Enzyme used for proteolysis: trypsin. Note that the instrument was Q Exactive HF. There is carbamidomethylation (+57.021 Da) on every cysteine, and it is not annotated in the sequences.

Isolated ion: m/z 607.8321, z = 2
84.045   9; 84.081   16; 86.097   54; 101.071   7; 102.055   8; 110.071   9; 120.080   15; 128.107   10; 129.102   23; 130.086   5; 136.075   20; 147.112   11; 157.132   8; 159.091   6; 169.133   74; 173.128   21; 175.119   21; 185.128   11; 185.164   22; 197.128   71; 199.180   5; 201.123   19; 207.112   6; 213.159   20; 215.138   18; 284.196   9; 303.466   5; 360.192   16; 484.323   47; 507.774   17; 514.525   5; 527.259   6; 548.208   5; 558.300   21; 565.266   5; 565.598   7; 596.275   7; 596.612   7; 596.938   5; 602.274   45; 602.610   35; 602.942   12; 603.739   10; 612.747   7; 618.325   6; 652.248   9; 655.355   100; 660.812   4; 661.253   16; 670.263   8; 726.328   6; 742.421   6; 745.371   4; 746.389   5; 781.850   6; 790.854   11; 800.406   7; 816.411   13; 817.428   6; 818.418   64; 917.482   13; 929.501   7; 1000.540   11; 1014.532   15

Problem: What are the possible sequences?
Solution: VTPVYPPQWK (99%)

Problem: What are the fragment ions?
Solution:
655.36 y5
818.42 y6
129.10 y1-H2O
173.13 a2
558.30 y4
136.08 imm. Y
201.12 b2
507.77 y8++
360.19 int. PVY
84.08 imm. K-NH3
1014.53 y8
917.48 y7
147.11 y1
84.05 imm. Q-NH3
101.07 imm. Q
159.09 imm. W
130.09 y1-NH3

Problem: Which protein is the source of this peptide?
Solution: Hydrolase (BATR1942_01860, A0ABN3Z783), residues 137 to 146.

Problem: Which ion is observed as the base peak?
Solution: m/z 655.355 represents y5, namely the last 5 residues (PPQWK), charge 1+.

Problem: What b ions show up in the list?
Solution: b2.

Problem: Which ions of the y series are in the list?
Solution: y1, y4, y5, y6, y7 and y8.